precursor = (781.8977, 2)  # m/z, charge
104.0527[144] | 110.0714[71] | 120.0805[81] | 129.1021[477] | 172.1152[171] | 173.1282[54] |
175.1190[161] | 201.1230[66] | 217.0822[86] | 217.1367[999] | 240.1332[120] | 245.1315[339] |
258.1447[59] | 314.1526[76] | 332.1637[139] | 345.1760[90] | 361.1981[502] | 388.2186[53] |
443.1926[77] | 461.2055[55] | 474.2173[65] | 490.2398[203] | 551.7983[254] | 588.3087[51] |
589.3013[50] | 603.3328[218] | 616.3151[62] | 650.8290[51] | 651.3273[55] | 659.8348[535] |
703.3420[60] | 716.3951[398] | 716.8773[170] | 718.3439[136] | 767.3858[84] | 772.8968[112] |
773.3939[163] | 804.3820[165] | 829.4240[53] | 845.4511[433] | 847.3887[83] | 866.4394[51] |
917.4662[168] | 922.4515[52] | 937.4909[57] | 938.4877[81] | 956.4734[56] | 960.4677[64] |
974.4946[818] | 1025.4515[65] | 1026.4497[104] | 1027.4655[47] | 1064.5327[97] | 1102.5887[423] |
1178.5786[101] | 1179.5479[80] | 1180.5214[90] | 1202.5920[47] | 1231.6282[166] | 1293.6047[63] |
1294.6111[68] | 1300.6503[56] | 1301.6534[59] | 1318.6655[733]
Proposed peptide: MISEKEELLEWR (confidence 99%)
Chemical formula: C69H111N17O22S; Backbone bonds with an ion: 10 of 11; Order taken from the database: M1-I2
Peak annotations: 175.1190 y1+, 361.1981 y2+, 490.2398 y3+, 845.4511 y6+, 974.4946 y7+, 1102.5887 y8+, 551.7983 y8++, 1231.6282 y9+, 616.3151 y9++, 1318.6655 y10+, 659.8348 y10++, 245.1315 b2+, 332.1637 b3+, 461.2055 b4+, 589.3013 b5+, 718.3439 b6+, 847.3887 b7+, 960.4677 b8+, 1202.5920 b10+, 1300.6503 y10-H2O+, 650.8290 y10-H2O++, 651.3273 y10-NH3++, 314.1526 b3-H2O+, 443.1926 b4-H2O+, 217.1367 a2+, 772.8968 parent-H2O++, 173.1282 IS-CO internal, 201.1230 IS internal, 217.0822 SE internal, 240.1332 EK-H2O internal, 258.1447 EK internal, 345.1760 SEK internal, 474.2173 SEKE internal, 104.0527 imm(M), 773.3939 parent-H2O++ iso1, 1301.6534 y10-H2O+ iso1

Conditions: Species: Akkermansia muciniphila ATCC BAA-835. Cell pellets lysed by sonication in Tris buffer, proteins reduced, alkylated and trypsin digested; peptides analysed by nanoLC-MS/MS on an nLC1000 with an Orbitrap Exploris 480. Sample details: strain: MucT (ATCC BAA-835); material: cells; medium: basal medium; treatment: vehicle control; time: 12 h. Cleaved with trypsin. Instrument: Orbitrap Exploris 480, HCD.